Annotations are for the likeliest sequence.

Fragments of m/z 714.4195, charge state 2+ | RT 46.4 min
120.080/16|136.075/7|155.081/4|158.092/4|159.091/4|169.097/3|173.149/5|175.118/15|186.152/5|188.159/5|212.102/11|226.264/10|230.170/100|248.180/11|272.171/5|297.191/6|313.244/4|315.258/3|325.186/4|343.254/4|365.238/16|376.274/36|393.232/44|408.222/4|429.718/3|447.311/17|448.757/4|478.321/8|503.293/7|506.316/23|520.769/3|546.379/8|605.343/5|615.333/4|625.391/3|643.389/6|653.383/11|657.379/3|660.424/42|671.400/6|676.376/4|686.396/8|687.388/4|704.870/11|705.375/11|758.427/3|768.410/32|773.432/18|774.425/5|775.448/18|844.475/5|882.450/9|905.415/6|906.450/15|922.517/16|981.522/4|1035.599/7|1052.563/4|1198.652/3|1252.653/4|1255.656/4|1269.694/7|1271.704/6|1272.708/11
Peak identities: imm F 120.080 | imm Y 136.075 | intact tag 230.170 | a1+ 365.238 | y1+ 376.274 | b1+ 393.232 | y2+ 447.311 | a2+ 478.321 | b2+ 506.316 | y3+ 546.379 | a3+ 625.391 | y4-NH3+ 643.389 | b3+ 653.383 | y4+ 660.424 | y5-NH3+ 758.427 | b4+ 768.410 | y5+ 775.448 | b5+ 882.450 | y6+ 922.517 | b6+ 981.522 | y7+ 1035.599 | b7+ 1052.563
ID: [TMT6plex]-YIFDNVAK[TMT6plex], almost certain, 99%
Formula: C62[13C]8H108N12[15N]2O17
Error: +1.3 ppm
Intensity explained: 62%
Bonds covered: 7 of 7
Protein match: Reticulocalbin-1 (RCN1, Q15293)
Protein positions: 115-122
Taxon: Homo sapiens

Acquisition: The origin of the sample is Homo sapiens. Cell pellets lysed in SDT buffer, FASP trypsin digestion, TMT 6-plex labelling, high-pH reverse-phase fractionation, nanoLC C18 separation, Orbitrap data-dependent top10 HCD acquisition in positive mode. Recorded for this sample: strain: SaOS-2; material: osteosarcoma cells; tmt mix: MST4 overexpression and empty vector control, three replicates each. Digested with trypsin. Mass spectrometer Orbitrap Fusion, fragmentation HCD.